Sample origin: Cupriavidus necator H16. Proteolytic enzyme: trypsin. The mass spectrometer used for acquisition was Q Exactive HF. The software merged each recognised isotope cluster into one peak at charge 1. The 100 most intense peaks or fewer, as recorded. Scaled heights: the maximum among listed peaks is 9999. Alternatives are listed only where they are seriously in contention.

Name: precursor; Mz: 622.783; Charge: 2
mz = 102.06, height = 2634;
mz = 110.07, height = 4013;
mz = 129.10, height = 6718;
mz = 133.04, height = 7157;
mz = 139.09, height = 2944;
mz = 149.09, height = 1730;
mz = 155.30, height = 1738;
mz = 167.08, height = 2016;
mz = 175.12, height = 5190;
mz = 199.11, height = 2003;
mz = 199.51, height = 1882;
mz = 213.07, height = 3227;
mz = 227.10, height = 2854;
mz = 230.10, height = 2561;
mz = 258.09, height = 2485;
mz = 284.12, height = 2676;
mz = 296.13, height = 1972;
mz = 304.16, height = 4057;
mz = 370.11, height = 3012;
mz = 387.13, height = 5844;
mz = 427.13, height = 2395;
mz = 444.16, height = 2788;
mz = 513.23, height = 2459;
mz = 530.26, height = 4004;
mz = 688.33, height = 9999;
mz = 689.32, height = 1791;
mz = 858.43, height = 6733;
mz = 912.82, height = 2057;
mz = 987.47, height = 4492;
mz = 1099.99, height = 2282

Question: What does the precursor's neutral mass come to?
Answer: By the relation M = (m/z − 1.00728) × 2, M is 1243.551 Da.

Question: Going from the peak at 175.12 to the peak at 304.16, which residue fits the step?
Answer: With a residue mass of 129.04, glutamate (E) matches the gap of 129.04.

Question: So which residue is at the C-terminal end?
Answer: R, that is, arginine.

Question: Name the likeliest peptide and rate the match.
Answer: C(cam)PEGISAPEER
Confidence: very strong, 99%
Could also be: nothing close

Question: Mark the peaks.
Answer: 175.12 -> y1 | 304.16 -> y2 | 530.26 -> y4 | 688.33 -> y6 | 858.43 -> y8 | 987.47 -> y9 | 258.09 -> b2 | 387.13 -> b3 | 444.16 -> b4 | 513.23 -> y4-NH3 | 133.04 -> a1 | 230.10 -> a2 | 199.11 -> int. PE-CO | 227.10 -> int. PE | 284.12 -> int. PEG | 102.06 -> imm(E)

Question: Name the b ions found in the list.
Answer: b2, b3 and b4.